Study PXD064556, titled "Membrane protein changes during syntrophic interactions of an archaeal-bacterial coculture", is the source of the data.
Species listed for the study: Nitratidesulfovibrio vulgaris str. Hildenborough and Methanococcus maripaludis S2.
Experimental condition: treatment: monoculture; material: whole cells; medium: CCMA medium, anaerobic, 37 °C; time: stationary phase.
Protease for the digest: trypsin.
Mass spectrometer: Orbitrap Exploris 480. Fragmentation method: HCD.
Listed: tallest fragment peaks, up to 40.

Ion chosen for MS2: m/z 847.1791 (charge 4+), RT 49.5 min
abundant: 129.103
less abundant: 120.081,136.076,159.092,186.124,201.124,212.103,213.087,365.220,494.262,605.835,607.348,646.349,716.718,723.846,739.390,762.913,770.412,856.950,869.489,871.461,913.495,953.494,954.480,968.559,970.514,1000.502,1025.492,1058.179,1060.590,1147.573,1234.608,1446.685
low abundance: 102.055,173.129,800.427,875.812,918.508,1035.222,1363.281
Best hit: VHKYDLLVQNISNMGLNPDSFETYLEAFK
Probability: 0.99
Monoisotopic mass: 3384.6700 Da
Matched intensity: 71%
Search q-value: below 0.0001
Protein match: Aspartate--tRNA(Asp/Asn) ligase (aspS, Q6LWU0)
Position in protein: 369-397
Taxon: Methanococcus maripaludis
Precursor neutral mass: 3384.687 Da
Order not fixed by the main ion series: V1-L7, Q9-N10, I11-N13, M14-G15, P18-D19, A27-K29
Marked peaks:
102.055: immonium E
120.081: immonium F
129.103: y1-H2O
136.076: immonium Y
173.129: int IS-CO
201.124: int IS
212.103: int NP
213.087: int PD
365.220: y3
494.262: y4
605.835: b10^2
607.348: y5
723.846: y12^2
762.913: b13^2
770.412: y6
856.950: b15^2
869.489: b7
871.461: y7
913.495: b16^2
968.559: b8
970.514: b17^2
1000.502: y8
1147.573: y9
1234.608: y10
1446.685: y12